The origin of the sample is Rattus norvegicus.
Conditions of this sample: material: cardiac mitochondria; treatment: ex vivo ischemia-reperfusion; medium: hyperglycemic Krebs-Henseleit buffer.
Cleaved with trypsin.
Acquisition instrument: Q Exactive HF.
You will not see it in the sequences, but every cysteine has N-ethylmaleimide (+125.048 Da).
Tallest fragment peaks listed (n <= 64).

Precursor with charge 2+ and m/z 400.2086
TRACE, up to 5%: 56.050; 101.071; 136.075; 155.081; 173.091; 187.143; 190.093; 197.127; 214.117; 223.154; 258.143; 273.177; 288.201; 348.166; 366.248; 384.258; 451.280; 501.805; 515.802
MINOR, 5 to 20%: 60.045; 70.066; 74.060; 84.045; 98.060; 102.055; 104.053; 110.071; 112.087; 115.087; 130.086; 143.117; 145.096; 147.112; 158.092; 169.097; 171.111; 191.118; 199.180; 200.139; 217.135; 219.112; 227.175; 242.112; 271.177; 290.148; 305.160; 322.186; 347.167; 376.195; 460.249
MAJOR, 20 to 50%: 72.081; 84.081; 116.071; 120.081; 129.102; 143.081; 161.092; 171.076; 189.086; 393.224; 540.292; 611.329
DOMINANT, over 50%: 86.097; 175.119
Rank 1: STAFAFR
Estimated confidence: secure
PTMs: none | Calculated monoisotopic mass: 798.4024 Da | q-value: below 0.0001 | Taxon: Rattus norvegicus | Order not fixed by the main ion series: S1-T2
Fragment matches:
  60.05 a1
  74.06 Imm-T
  112.09 Imm-R-NH3
  120.08 Imm-F
  145.10 int TA-CO
  155.08 int TA-H2O
  158.09 y1-NH3
  161.09 a2
  171.08 b2-H2O
  173.09 int TA
  175.12 y1
  189.09 b2
  191.12 int AF-CO
  219.11 int AF
  242.11 b3-H2O
  290.15 int AFA
  305.16 y2-NH3
  322.19 y2
  376.20 y3-NH3
  393.22 y3
  540.29 y4
  611.33 y5